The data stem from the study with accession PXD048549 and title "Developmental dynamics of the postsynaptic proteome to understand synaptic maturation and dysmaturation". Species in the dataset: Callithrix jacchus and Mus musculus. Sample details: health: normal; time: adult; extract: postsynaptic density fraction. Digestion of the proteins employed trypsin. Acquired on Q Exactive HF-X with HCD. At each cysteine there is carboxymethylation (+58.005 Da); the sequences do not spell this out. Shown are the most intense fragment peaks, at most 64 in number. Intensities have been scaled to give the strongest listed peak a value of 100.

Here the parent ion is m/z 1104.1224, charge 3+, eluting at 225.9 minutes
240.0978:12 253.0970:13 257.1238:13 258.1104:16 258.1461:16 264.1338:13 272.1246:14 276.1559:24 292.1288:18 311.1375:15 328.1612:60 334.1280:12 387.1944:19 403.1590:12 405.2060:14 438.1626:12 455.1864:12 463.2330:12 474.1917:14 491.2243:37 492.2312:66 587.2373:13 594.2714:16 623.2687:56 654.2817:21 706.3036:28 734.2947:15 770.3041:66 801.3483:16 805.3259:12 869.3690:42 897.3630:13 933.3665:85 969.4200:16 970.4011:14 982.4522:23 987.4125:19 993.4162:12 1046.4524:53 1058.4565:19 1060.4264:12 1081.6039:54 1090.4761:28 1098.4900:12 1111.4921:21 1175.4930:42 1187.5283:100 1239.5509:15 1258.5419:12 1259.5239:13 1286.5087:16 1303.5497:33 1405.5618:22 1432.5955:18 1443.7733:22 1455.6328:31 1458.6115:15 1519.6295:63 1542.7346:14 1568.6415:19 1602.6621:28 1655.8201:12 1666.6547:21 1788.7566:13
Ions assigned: y2 = 276.1559, y4 = 492.2312, y5 = 623.2687, y6 = 770.3041, y7 = 933.3665, y8 = 1046.4524, y9 = 1175.4930, y10 = 1303.5497, y11 = 1432.5955, y12 = 1519.6295, y13 = 1666.6547, b3 = 328.1612, b4 = 491.2243, b5 = 654.2817, b6 = 801.3483, b8 = 987.4125, b9 = 1058.4565, b11 = 1258.5419, b13 = 1458.6115, y2-H2O = 258.1461, y6-CH4SO = 706.3036, y7-CH4SO = 869.3690, y8-CH4SO = 982.4522, y9-CH4SO = 1111.4921, y10-CH4SO = 1239.5509, y12-CH4SO = 1455.6328, y13-CH4SO = 1602.6621, b3-NH3 = 311.1375, b4-NH3 = 474.1917, b8-H2O = 969.4200, b8-NH3 = 970.4011, internal EQ-H2O = 240.0978, internal QQ = 257.1238, internal EQ = 258.1104, internal QY-CO = 264.1338, internal AAE = 272.1246, internal QY = 292.1288
Match: AQQYYFDAAEAEAWM[+15.9949]SEQELYM[+15.9949]MSEEK (0.98)
Modified residues: oxidation on M15 and oxidation on M22
Chemical formula: C144H204N32O52S3
Calculated mass: 3309.3464 Da
Matched intensity: 67%
Bonds covered: 19 of 26
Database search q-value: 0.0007